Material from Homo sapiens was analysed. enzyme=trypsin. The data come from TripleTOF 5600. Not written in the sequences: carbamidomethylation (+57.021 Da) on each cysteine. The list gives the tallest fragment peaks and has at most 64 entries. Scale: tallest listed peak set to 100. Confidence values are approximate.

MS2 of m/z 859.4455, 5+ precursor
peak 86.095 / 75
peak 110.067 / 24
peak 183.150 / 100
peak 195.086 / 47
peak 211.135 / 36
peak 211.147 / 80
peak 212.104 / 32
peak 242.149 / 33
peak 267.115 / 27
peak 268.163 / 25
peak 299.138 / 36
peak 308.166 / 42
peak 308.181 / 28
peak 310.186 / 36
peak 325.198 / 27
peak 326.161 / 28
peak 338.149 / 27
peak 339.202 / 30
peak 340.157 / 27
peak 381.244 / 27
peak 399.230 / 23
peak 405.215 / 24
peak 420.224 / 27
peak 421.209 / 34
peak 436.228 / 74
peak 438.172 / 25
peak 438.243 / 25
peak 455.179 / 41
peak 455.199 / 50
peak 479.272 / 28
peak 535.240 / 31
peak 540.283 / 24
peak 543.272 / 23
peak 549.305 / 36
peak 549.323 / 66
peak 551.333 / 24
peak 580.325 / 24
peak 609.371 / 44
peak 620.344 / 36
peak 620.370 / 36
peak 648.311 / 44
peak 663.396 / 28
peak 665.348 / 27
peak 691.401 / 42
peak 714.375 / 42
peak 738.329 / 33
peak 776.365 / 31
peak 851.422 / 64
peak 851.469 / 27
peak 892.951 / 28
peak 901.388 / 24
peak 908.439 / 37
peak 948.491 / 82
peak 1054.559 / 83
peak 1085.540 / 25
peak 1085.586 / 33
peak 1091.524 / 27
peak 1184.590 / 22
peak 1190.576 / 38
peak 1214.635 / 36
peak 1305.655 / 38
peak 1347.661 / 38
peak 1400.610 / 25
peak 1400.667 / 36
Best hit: GHLQIAACPNQDPLQGTTGLIPLLGIDVWEHAYYLQYK (0.90)
Mods: only the fixed ones | Elemental formula: C197H298N50O56S | Explained intensity: 42% | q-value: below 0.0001 | Protein: Superoxide dismutase [Mn], mitochondrial (SOD2, P04179) | Residues: 157-194 | Species: Homo sapiens | Precursor neutral mass: 4292.191 Da
Interpreted peaks: 1054.559: y17^2 | 948.491: y7 | 86.095: immonium L/I | 436.228: b4 | 549.323: b5 | 851.422: b8 | 195.086: b2 | 308.166: b3 | 714.375: y5 | 691.401: b7 | 1190.576: b11 | 1400.667: y10 | 620.344: b6 | 421.209: y3-NH3 | 339.202: int(PLQ) | 663.396: a7 | 892.951: y14^2 | 338.149: int(EHA) | 420.224: y3-H2O | 438.243: y3 | 1085.540: y8 | 405.215: int(YLQ) | 543.272: y8^2